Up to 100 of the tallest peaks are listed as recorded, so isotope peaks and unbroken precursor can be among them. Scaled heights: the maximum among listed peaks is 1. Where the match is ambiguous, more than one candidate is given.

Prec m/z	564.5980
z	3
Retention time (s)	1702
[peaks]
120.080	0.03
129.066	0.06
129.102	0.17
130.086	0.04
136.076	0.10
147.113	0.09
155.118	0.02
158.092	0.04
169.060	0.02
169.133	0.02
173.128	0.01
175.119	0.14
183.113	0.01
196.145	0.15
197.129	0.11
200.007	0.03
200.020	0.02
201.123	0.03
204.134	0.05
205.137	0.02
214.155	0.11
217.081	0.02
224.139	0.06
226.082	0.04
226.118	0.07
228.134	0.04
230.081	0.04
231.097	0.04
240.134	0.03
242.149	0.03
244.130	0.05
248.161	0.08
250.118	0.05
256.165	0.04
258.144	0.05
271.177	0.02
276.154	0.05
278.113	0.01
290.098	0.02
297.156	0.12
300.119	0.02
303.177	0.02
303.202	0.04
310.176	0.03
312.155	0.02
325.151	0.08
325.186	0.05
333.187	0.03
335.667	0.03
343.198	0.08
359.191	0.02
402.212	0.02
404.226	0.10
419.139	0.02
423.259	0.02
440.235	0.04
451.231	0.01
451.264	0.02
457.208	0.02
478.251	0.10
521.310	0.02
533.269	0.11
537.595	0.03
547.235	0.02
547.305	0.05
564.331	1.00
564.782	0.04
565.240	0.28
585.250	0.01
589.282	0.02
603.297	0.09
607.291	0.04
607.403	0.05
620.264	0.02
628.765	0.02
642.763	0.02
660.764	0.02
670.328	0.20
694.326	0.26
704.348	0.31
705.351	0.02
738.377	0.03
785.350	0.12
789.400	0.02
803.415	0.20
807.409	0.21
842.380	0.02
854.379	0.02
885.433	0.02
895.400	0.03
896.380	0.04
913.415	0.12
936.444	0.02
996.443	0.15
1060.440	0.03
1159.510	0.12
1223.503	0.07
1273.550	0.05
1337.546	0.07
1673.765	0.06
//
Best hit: QIINYM[+15.9949]QDHEAASR
Estimated confidence: very strong
Close rivals: none
Mods: oxidation on M6; Chemical formula: C70H110N22O25S; Calculated mass: 1690.7733 Da; Matched intensity: 26%; Bonds covered: 11 of 13; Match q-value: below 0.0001; Precursor neutral mass: 1690.772 Da; Residues whose order the peaks leave open: Q1-I2, A12-S13
Explained peaks: imm(Y) (136.08), y1-NH3 (158.09), y1 (175.12), a2 (214.16), b2-H2O (224.14), b2 (242.15), y3 (333.19), y6++ (335.67), y4 (404.23), b4-H2O (451.26), y8++ (457.21), y5 (533.27), y11-NH3++ (660.76), y6 (670.33), y7 (785.35), y8-H2O (895.40), y8-NH3 (896.38), y8 (913.42), y9-CH4SO (996.44), y9 (1060.44), b9 (1159.51), y10 (1223.50), y11-CH4SO (1273.55), y11 (1337.55)

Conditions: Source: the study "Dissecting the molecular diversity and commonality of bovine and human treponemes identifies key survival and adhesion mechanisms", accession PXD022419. The sample: organism: Treponema phagedenis; material: cell pellet. Proteins were cut into peptides with trypsin. Instrument = Q Exactive.